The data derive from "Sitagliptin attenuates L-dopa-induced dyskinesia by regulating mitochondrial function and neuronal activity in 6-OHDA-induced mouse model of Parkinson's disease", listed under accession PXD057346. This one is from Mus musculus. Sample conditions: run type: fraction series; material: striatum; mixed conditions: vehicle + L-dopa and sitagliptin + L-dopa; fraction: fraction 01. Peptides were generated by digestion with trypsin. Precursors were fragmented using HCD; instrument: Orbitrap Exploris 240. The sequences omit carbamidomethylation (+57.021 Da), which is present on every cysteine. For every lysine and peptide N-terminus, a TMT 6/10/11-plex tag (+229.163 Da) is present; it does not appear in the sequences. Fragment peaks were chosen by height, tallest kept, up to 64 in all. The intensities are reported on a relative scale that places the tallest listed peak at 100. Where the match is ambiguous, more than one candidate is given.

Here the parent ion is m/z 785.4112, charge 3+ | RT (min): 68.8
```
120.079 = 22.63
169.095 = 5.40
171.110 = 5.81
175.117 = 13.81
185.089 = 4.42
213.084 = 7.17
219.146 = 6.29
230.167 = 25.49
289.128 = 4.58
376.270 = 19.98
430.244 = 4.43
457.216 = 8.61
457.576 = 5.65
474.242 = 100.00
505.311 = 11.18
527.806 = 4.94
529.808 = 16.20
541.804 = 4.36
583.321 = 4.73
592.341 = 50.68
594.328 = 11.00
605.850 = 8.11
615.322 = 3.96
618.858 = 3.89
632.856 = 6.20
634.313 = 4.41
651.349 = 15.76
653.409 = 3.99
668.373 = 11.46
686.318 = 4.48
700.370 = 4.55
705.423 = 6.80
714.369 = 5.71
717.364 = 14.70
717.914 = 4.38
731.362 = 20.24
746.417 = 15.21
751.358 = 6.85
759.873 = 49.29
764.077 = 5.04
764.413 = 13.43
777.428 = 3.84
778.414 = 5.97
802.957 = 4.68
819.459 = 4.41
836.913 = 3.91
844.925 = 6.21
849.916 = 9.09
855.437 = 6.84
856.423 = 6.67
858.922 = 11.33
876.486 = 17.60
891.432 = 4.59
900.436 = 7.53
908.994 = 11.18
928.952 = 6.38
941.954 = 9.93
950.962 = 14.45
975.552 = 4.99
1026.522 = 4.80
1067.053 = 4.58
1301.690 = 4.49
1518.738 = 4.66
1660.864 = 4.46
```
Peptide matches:
1) AEQGRTPLM[Oxidation]VAVGLPDPAMR (confidence 0.99)
Formula: C98[13C]4H173N28[15N]O30S2
Theoretical neutral mass: 2353.2449 Da
Bonds covered: 10 of 19
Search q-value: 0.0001
Protein: Ankyrin repeat domain-containing protein 63 (Ankrd63, A2ARS0)
Ion assignments: 175.117: y1, 230.167: intact tag, 289.128: y2-NH3, 430.244: b2, 457.216: y4-NH3, 474.242: y4, 541.804: b8++, 615.322: b4, 686.318: y6, 700.370: b11++, 764.077: parent-CH4SO+++, 764.413: parent-CH4SO+++ 13C, 778.414: b13++, 855.437: b6-NH3, 856.423: y8, 1026.522: y10